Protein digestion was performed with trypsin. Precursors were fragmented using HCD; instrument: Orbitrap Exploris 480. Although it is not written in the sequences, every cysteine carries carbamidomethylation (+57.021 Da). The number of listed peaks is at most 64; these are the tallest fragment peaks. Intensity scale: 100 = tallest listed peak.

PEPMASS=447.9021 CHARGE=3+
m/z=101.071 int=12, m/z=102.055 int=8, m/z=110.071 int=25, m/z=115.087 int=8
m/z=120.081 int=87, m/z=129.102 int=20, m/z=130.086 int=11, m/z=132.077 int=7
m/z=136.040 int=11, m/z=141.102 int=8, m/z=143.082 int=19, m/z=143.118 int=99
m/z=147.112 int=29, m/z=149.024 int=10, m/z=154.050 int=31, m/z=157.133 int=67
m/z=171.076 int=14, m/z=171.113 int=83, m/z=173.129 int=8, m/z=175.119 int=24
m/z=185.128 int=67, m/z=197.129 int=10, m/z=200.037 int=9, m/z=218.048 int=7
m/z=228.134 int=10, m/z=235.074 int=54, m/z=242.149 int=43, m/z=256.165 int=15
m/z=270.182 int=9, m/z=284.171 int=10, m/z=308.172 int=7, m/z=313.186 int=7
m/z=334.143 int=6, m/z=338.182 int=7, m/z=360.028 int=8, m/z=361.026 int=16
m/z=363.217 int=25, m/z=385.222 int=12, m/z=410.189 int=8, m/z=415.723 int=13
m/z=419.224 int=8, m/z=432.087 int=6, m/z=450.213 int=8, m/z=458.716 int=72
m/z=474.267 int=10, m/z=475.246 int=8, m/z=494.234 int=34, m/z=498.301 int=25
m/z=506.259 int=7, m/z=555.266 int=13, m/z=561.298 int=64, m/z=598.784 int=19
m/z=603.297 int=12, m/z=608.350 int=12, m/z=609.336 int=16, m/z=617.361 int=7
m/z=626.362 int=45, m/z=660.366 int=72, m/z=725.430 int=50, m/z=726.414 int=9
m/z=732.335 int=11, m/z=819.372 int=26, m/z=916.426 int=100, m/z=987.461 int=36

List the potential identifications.
- IAAVAPSEQHYR (99%)

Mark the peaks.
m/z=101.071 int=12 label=Q immonium, m/z=102.055 int=8 label=E immonium, m/z=110.071 int=25 label=H immonium, m/z=115.087 int=8 label=?
m/z=120.081 int=87 label=?, m/z=129.102 int=20 label=?, m/z=130.086 int=11 label=?, m/z=132.077 int=7 label=?
m/z=136.040 int=11 label=?, m/z=141.102 int=8 label=?, m/z=143.082 int=19 label=?, m/z=143.118 int=99 label=?
m/z=147.112 int=29 label=?, m/z=149.024 int=10 label=?, m/z=154.050 int=31 label=?, m/z=157.133 int=67 label=a2+
m/z=171.076 int=14 label=?, m/z=171.113 int=83 label=?, m/z=173.129 int=8 label=?, m/z=175.119 int=24 label=y1+
m/z=185.128 int=67 label=b2+, m/z=197.129 int=10 label=?, m/z=200.037 int=9 label=?, m/z=218.048 int=7 label=?
m/z=228.134 int=10 label=?, m/z=235.074 int=54 label=?, m/z=242.149 int=43 label=int AAV, m/z=256.165 int=15 label=b3+
m/z=270.182 int=9 label=?, m/z=284.171 int=10 label=?, m/z=308.172 int=7 label=?, m/z=313.186 int=7 label=int AAVA
m/z=334.143 int=6 label=?, m/z=338.182 int=7 label=y2+, m/z=360.028 int=8 label=?, m/z=361.026 int=16 label=?
m/z=363.217 int=25 label=?, m/z=385.222 int=12 label=?, m/z=410.189 int=8 label=y6++, m/z=415.723 int=13 label=?
m/z=419.224 int=8 label=?, m/z=432.087 int=6 label=?, m/z=450.213 int=8 label=?, m/z=458.716 int=72 label=y7++
m/z=474.267 int=10 label=?, m/z=475.246 int=8 label=?, m/z=494.234 int=34 label=y8++, m/z=498.301 int=25 label=?
m/z=506.259 int=7 label=?, m/z=555.266 int=13 label=?, m/z=561.298 int=64 label=?, m/z=598.784 int=19 label=?
m/z=603.297 int=12 label=y4+, m/z=608.350 int=12 label=?, m/z=609.336 int=16 label=?, m/z=617.361 int=7 label=?
m/z=626.362 int=45 label=?, m/z=660.366 int=72 label=?, m/z=725.430 int=50 label=?, m/z=726.414 int=9 label=?
m/z=732.335 int=11 label=y5+, m/z=819.372 int=26 label=y6+, m/z=916.426 int=100 label=y7+, m/z=987.461 int=36 label=y8+
Probably mixed in: SM(ox)VSAVER [z=2] - b2+ 235.074, b3+ 334.143, y4+ 474.267, y5+ 561.298, y6+ 660.366